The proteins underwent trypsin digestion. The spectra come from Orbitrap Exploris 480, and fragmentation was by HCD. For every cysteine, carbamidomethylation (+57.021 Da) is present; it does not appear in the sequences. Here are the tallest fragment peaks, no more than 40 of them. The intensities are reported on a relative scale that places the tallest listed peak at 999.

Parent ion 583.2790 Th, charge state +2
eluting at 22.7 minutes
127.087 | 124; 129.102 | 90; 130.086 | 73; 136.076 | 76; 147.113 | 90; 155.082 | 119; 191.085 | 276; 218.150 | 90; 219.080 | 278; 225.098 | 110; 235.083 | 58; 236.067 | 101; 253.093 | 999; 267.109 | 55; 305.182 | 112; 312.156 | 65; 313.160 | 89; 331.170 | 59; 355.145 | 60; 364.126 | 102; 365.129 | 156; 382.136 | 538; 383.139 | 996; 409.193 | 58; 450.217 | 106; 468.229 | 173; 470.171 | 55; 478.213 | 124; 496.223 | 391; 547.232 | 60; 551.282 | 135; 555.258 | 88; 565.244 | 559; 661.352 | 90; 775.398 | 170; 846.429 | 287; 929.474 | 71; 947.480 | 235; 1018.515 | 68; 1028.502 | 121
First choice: M[Oxidation]ATANENLSAK 99%
PTMs: oxidation on M1; Calculated monoisotopic mass: 1164.5445 Da; Share of listed intensity explained: 29%; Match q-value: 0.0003; Precursor neutral mass: 1164.543 Da; Stretches of unproven order: E6-L8
Peaks accounted for: y_1-H2O 129.102, y_1-NH3 130.086, y_1 147.113, b_2-CH4SO 155.082, a_2 191.085, y_2 218.150, b_2 219.080, y_3 305.182, p-CH4SO 2+ 551.282, y_6 661.352, y_7 775.398, y_8 846.429, y_9-H2O 929.474, y_9 947.480, y_10 1018.515